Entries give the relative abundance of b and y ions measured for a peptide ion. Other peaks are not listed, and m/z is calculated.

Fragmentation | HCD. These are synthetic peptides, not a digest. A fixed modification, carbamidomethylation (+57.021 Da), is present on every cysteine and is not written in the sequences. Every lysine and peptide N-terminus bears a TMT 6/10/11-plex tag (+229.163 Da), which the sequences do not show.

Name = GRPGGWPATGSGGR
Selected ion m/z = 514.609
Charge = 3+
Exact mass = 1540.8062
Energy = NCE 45
MZ  norm. int.  Ion
175.119  899  y1
222.150  80  b2^2+
232.140  60  y2
287.192  100  b1
289.162  120  y3
299.187  40  b4^2+
327.698  200  b5^2+
351.680  40  y8^2+
376.194  100  y4
420.738  280  b6^2+
433.215  340  y5
443.293  60  b2
469.264  250  b7^2+
504.782  210  b8^2+
534.263  599  y6
550.268  30  y12^2+
555.306  100  b9^2+
583.817  110  b10^2+
597.367  30  b4
605.300  669  y7
627.333  30  b11^2+
654.388  140  b5
655.844  30  b12^2+
684.354  170  b13^2+
702.353  999  y8
840.468  90  b6
888.432  40  y9
945.454  50  y10
1002.475  70  y11
1008.558  20  b8
1099.528  260  y12

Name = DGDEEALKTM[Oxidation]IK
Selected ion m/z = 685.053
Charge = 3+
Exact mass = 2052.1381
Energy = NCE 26
MZ  norm. int.  Ion
345.197  181  b1
376.276  287  y1
489.360  128  y2
517.246  606  b3
547.854  223  y5^2+
604.396  138  y6^2+
636.395  74  y3
639.915  436  y7^2+
646.288  159  b4
658.859  584  b8^2+
704.436  202  y8^2+
709.382  244  b9^2+
737.443  308  y4
768.957  999  y9^2+
775.331  298  b5
782.900  287  b10^2+
839.442  287  b11^2+
846.368  128  b6
854.981  404  y11^2+
959.452  138  b7

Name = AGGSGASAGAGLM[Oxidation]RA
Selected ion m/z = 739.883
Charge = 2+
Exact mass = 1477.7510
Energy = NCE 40
MZ  norm. int.  Ion
246.156  297  y2
301.207  952  b1
358.229  297  b2
415.250  281  b3
502.282  281  b4
559.304  328  b5
630.341  593  b6
717.373  609  b7
788.410  375  b8
845.431  609  b9
916.469  515  b10
973.490  999  b11
1086.574  281  b12

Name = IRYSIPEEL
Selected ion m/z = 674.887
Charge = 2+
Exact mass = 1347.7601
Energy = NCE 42
MZ  norm. int.  Ion
132.102  463  y1
261.145  53  y2
343.254  263  b1
375.229  999  b4^2+
390.187  74  y3
431.771  242  b5^2+
480.297  452  b6^2+
487.240  252  y4
499.355  221  b2
544.819  641  b7^2+
600.324  21  y5
609.340  189  b8^2+
662.419  84  b3
749.451  494  b4
862.535  337  b5
959.588  11  b6
1006.520  32  y8
1088.630  137  b7
1217.673  21  b8

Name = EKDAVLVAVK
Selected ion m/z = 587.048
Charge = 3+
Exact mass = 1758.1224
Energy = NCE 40
MZ  norm. int.  Ion
358.739  20  b2^2+
359.213  50  b1
376.276  410  y1
416.252  999  b3^2+
451.771  559  b4^2+
475.344  270  y2
501.305  619  b5^2+
546.381  460  y3
557.847  509  b6^2+
607.381  200  b7^2+
642.900  120  b8^2+
645.450  250  y4
700.966  20  y9^2+
758.534  160  y5
831.498  90  b3
857.602  30  y6
902.535  80  b4
928.639  60  y7
1001.603  90  b5
1043.666  10  y8
1114.687  70  b6
1213.756  30  b7
1284.793  30  b8

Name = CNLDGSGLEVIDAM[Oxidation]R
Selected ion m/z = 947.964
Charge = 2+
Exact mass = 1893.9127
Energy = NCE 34
MZ  norm. int.  Ion
175.119  409  y1
390.201  363  b1
393.191  318  y3
504.244  318  b2
617.328  182  b3
720.371  45  y6
732.355  999  b4
789.376  91  b5
876.408  136  b6
933.430  182  b7
1046.514  91  b8
1175.556  182  b9
1274.625  91  b10
1502.736  91  b12

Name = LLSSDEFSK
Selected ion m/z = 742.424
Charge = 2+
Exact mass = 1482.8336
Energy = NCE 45
MZ  norm. int.  Ion
343.254  999  b1
376.276  290  y1
456.338  330  b2
463.308  270  y2
543.370  160  b3
610.376  170  y3
630.402  50  b4
739.419  140  y4
745.429  440  b5
854.446  40  y5
874.472  160  b6
941.478  50  y6
1021.540  30  b7
1028.510  80  y7
1108.572  20  b8
1141.594  50  y8

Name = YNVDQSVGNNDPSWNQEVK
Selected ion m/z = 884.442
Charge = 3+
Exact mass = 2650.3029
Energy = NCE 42
MZ  norm. int.  Ion
376.276  999  y1
393.234  270  b1
475.344  509  y2
507.276  549  b2
604.387  290  y3
606.345  270  b3
721.372  819  b4
723.365  30  y10^2+
732.445  160  y4
846.488  210  y5
849.430  320  b5
936.462  250  b6
1032.568  40  y6
1035.531  60  b7
1092.552  30  b8
1119.600  40  y7
1216.652  40  y8

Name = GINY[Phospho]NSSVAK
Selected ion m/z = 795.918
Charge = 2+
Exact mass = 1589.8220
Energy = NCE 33
MZ  norm. int.  Ion
287.192  400  b1
376.276  999  y1
400.276  629  b2
447.313  829  y2
514.319  200  b3
546.381  200  y3
633.413  140  y4
720.445  160  y5
757.348  220  b4
834.488  230  y6
871.391  300  b5
958.423  150  b6
1045.455  140  b7
1077.518  170  y7
1144.524  130  b8
1191.561  170  y8
1215.561  270  b9

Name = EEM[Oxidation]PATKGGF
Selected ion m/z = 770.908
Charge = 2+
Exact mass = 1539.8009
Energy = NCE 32
MZ  norm. int.  Ion
359.213  410  b1
453.766  30  y7^2+
488.255  689  b2
631.347  170  b7^2+
635.291  300  b3
637.387  280  y4
659.857  80  b8^2+
688.368  100  b9^2+
738.435  380  y5
803.381  80  b5
809.472  80  y6
906.525  999  y7
1053.560  90  y8
1182.603  90  y9
1318.708  300  b8

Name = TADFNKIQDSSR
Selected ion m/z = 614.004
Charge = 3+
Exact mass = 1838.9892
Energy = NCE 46
MZ  norm. int.  Ion
175.119  609  y1
262.151  90  y2
331.218  240  b1
349.183  999  y3
402.255  130  b2
464.210  100  y4
517.282  729  b3
531.809  20  y7^2+
568.329  210  b6^2+
588.830  20  y8^2+
592.269  100  y5
624.871  30  b7^2+
662.365  60  y9^2+
664.350  130  b4
705.353  90  y6
746.414  30  b9^2+
755.397  10  y11^2+
778.393  150  b5
1062.610  10  y7

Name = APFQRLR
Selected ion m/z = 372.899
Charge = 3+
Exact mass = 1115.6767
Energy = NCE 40
MZ  norm. int.  Ion
175.119  320  y1
286.685  10  y4^2+
288.203  110  y2
301.207  999  b1
360.219  20  y5^2+
398.260  60  b2
408.746  160  y6^2+
545.328  60  b3
572.363  20  y4
673.387  10  b4
719.431  20  y5
816.484  20  y6